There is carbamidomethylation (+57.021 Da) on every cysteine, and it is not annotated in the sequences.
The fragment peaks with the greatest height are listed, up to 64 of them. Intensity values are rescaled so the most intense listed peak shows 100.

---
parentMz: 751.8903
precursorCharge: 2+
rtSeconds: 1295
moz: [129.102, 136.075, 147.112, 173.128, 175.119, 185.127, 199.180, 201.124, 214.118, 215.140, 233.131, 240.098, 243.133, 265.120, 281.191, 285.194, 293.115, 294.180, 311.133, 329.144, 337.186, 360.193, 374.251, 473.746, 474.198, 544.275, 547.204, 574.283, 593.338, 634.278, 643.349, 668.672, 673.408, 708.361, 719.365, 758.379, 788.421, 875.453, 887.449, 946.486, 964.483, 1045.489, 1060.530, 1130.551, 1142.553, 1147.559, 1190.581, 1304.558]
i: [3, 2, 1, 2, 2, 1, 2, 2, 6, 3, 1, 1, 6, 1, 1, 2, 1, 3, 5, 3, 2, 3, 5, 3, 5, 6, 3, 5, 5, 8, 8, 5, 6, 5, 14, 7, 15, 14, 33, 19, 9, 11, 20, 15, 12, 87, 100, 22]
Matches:
#1 ELISNASDALDKAR, probability 90%
Modifications: none | Elemental formula: C62H107N19O24 | Theoretical neutral mass: 1501.7736 Da | From protein: Heat shock protein 90C (HSP90C, Q66T67) | Residues: 110-123 | Protein's organism: Chlamydomonas reinhardtii | Stretches of unproven order: E1-L2, A9-D11, K12-A13
Matched peaks: int IS-CO (173.128), y1+ (175.119), int AL (185.127), int IS (201.124), a2+ (215.140), b2+ (243.133), y3+ (374.251), y9++ (473.746), y11++ (574.283), y6+ (673.408), y7+ (788.421), y8+ (875.453), y9+ (946.486), y10+ (1060.530), y11-NH3+ (1130.551), y11+ (1147.559)

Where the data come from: This one is from Chlamydomonas reinhardtii. Experimental condition: material: cells, membrane-enriched pellet; treatment: UV-B; time: 16 h; medium: High Salt Medium. The peptides result from digestion with trypsin. The instrument in this experiment was Q Exactive HF.